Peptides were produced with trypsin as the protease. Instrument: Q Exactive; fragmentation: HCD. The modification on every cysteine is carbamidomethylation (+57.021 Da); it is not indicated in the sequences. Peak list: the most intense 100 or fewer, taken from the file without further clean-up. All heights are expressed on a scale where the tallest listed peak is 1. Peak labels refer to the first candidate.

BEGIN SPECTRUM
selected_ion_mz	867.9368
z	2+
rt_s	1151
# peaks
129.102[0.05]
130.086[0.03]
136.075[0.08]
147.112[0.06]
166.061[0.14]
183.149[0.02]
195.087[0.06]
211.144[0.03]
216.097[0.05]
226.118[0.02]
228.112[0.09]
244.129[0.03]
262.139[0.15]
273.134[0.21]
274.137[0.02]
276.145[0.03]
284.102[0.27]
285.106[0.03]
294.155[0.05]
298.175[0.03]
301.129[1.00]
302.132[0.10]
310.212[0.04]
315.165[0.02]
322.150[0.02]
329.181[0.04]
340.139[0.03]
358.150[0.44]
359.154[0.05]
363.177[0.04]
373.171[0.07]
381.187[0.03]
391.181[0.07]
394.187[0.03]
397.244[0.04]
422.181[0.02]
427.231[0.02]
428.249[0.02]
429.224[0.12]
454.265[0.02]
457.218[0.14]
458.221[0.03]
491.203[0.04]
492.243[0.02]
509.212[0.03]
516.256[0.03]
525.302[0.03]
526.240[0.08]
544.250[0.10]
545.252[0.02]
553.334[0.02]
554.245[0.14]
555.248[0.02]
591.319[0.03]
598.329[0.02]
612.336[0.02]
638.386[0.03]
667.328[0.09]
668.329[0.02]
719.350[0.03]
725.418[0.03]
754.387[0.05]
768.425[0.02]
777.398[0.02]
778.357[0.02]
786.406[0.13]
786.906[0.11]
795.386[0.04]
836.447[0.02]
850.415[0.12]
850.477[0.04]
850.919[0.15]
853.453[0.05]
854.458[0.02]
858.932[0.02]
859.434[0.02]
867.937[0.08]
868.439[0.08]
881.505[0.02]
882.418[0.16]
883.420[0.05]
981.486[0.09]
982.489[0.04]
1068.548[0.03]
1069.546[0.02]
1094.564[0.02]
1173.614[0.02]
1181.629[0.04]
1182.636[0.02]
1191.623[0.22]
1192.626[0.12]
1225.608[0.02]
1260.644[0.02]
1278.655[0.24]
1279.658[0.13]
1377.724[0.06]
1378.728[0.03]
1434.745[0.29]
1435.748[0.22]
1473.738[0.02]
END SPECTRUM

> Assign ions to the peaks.
129.102: y1-H2O, 130.086: y1-NH3, 136.075: immonium Y, 147.112: y1, 183.149: int. PI-CO, 195.087: int. HG, 211.144: int. PI, 216.097: int. SQ, 244.129: y2-H2O, 262.139: y2, 273.134: a2, 274.137: a2 13C, 294.155: int. HGV, 298.175: int. SPI, 301.129: b2, 302.132: b2 13C, 310.212: int. PIV, 315.165: int. VSQ, 329.181: int. SQL, 340.139: b3-H2O, 358.150: b3, 359.154: b3 13C, 373.171: y3-H2O, 381.187: int. HGVS, 391.181: y3, 397.244: int. VSPI, 427.231: b8 2+, 428.249: int. IVSQ, 429.224: a4, 457.218: b4, 458.221: b4 13C, 492.243: int. SQLY, 516.256: a5, 525.302: int. PIVSQ, 526.240: b5-H2O, 544.250: b5, 545.252: b5 13C, 554.245: y4, 555.248: y4 13C, 591.319: b11 2+, 638.386: int. PIVSQL, 667.328: y5, 668.329: y5 13C, 754.387: b7, 777.398: y14-H2O 2+, 778.357: y6-NH3, 786.406: y14 2+, 786.906: y14 2+ 13C, 795.386: y6, 853.453: b8, 854.458: b8 13C, 858.932: precursor-H2O 2+, 859.434: precursor-H2O 2+ 13C, 867.937: precursor 2+, 868.439: precursor 2+ 13C, 882.418: y7, 883.420: y7 13C, 981.486: y8, 982.489: y8 13C, 1068.548: b10, 1069.546: b10 13C, 1094.564: y9, 1173.614: y10-H2O, 1181.629: b11, 1182.636: b11 13C, 1191.623: y10, 1192.626: y10 13C, 1260.644: y11-H2O, 1278.655: y11, 1279.658: y11 13C, 1377.724: y12, 1378.728: y12 13C, 1434.745: y13, 1435.748: y13 13C, 1473.738: b13

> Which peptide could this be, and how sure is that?
YHGVSPIVSQLYEDK
Posterior probability: 0.99